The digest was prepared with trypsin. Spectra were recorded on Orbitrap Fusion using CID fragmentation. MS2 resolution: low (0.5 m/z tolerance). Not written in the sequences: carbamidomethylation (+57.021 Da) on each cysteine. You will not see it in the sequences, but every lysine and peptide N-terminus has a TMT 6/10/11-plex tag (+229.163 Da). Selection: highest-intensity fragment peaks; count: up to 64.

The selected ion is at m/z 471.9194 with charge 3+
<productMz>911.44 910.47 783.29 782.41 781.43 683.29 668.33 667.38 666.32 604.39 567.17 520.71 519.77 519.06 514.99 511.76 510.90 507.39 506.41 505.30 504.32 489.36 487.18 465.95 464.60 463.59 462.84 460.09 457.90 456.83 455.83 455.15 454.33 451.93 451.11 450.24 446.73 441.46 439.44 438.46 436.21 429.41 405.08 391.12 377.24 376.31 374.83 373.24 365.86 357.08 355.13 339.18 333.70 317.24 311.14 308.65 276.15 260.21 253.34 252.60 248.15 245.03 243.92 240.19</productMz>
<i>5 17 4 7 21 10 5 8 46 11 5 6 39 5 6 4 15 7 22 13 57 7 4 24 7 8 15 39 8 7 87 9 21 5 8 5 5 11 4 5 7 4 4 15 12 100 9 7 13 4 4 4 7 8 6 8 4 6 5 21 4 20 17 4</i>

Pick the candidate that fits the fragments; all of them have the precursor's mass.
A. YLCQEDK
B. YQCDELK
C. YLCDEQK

Chosen: C (YLCDEQK).

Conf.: 99%
Fragment ions: 317.24: y3^2+, 365.86: y4-H2O^2+, 374.83: y4^2+, 376.31: y1, 377.24: y1 M+1, 391.12: b4^2+, 455.83: b5^2+, 465.95: precursor-H2O^3+, 504.32: y2, 505.30: y2 M+1, 506.41: b2, 507.39: b2 M+1, 510.90: b6-H2O^2+, 519.77: b6^2+, 666.32: b3, 667.38: b3 M+1, 781.43: b4, 782.41: b4 M+1, 910.47: b5, 911.44: b5 M+1